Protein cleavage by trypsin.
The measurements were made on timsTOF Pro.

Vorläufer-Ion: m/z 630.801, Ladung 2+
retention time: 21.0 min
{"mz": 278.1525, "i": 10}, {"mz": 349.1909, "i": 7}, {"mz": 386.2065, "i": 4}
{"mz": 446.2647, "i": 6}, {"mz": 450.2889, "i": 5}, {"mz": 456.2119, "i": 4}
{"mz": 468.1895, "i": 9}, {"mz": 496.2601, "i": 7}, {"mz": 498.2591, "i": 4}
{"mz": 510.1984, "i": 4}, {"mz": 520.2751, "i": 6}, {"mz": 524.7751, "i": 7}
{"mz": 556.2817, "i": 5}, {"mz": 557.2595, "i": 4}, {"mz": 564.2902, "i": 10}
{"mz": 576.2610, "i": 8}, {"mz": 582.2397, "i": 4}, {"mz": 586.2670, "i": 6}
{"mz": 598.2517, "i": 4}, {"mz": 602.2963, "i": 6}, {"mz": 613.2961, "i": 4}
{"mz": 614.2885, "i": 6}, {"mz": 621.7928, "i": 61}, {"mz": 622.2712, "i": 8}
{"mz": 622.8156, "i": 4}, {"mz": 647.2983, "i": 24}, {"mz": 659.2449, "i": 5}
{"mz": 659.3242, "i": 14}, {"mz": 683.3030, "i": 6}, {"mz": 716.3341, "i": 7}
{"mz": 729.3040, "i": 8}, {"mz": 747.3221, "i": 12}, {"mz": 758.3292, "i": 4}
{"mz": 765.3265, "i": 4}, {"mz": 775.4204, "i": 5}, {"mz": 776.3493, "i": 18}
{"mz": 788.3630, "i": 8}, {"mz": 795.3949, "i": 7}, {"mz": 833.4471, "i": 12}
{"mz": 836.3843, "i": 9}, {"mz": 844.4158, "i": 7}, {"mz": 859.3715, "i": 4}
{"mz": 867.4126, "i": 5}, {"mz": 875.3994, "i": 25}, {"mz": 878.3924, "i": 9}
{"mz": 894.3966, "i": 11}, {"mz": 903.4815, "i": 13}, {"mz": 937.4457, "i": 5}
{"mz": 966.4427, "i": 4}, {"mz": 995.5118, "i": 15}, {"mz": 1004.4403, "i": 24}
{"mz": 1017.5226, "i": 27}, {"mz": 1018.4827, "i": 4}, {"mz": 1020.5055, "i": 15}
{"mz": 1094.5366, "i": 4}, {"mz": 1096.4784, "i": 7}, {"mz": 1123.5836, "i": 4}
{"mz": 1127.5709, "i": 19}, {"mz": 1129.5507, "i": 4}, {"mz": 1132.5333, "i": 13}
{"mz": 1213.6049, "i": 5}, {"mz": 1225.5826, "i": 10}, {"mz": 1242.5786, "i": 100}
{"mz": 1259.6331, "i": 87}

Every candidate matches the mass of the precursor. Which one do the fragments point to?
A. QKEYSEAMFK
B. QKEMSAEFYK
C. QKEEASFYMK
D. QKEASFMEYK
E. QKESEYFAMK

E. Compare the matched b and y ions: 7 for A, 4 for B, 5 for C, 4 for D and 9 for E.

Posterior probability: 0.99
Identified fragments:
- y2+, 278.15
- y3+, 349.19
- b3+, 386.21
- b4-NH3+, 456.21
- y4+, 496.26
- parent-H2O++, 621.79
- y5+, 659.32
- b6-H2O+, 747.32
- y6+, 788.36
- y7+, 875.40
- b7-H2O+, 894.40
- y8+, 1004.44
- b9-H2O+, 1096.48
- y9+, 1132.53